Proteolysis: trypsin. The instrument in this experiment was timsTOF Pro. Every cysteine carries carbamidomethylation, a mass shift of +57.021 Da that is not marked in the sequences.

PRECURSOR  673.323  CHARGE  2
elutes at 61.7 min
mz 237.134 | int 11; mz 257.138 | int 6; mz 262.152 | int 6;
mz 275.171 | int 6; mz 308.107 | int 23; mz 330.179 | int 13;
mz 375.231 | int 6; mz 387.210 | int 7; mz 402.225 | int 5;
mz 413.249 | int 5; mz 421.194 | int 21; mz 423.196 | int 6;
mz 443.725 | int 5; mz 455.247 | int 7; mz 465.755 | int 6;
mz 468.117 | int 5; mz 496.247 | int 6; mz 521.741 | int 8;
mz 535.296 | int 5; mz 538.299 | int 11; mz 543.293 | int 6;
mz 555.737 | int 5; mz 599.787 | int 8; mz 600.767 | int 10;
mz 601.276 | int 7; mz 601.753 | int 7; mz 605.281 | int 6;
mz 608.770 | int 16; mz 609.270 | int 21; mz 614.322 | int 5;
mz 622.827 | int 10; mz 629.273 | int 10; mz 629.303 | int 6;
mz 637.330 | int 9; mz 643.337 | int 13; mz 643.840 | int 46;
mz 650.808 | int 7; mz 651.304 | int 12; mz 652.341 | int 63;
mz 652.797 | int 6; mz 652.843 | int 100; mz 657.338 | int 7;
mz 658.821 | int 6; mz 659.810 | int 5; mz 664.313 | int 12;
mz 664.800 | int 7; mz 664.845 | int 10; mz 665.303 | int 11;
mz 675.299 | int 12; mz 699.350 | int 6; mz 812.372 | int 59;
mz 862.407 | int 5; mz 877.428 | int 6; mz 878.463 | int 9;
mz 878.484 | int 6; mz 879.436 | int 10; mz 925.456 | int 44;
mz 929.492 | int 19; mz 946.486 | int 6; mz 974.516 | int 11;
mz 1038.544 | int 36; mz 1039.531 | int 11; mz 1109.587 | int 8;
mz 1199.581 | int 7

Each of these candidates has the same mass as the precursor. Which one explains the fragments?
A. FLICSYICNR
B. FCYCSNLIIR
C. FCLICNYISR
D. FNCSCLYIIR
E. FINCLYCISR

Candidate C.

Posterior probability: 0.99
Peak identities: 262.15 y2 | 308.11 b2 | 375.23 y3 | 421.19 b3 | 538.30 y4 | 599.79 y9^2 | 652.34 y5 | 664.31 p-18^2 | 812.37 y6 | 925.46 y7 | 1038.54 y8